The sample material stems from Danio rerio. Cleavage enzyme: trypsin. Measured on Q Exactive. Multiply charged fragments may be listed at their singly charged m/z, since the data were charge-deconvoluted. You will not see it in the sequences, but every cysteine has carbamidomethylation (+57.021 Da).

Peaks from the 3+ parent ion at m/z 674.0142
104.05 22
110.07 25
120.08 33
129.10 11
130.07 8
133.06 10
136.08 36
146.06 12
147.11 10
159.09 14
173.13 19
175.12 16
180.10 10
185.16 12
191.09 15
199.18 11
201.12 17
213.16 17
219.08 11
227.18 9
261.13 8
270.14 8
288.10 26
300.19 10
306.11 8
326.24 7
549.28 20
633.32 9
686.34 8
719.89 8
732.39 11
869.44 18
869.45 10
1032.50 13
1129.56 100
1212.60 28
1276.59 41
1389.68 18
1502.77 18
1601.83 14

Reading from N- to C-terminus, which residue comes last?
Arginine (R).

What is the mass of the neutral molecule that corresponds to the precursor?
Neutral mass: 2019.021 Da; formula: (m/z − 1.00728) × 3.

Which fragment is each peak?
104.05 = Imm-M; 110.07 = Imm-H; 136.08 = Imm-Y; 173.13 = int. SL-CO; 175.12 = y1; 185.16 = int. LV-CO; 191.09 = a2; 199.18 = int. LI-CO; 201.12 = int. SL; 213.16 = int. LV; 219.08 = b2; 227.18 = int. LI; 261.13 = int. IM[Oxidation]; 288.10 = b3-H2O; 300.19 = int. SLV; 306.11 = b3; 326.24 = int. LVL; 633.32 = y5; 686.34 = y11-H2O++; 732.39 = y6; 869.45 = y7; 1129.56 = y9; 1212.60 = y10-CH4SO; 1276.59 = y10; 1389.68 = y11; 1502.77 = y12; 1601.83 = y13

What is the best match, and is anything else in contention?
MSSLVLIM[Oxidation]PYHVESLER - 0.99

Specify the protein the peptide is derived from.
Serpin H1 (serpinh1a, A8WFU6), residues 249 to 265.

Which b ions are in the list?
b2 and b3.

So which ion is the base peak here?
Assignment for m/z 1129.56: y9, i.e. the last 9 residues (PYHVESLER), charge 1+.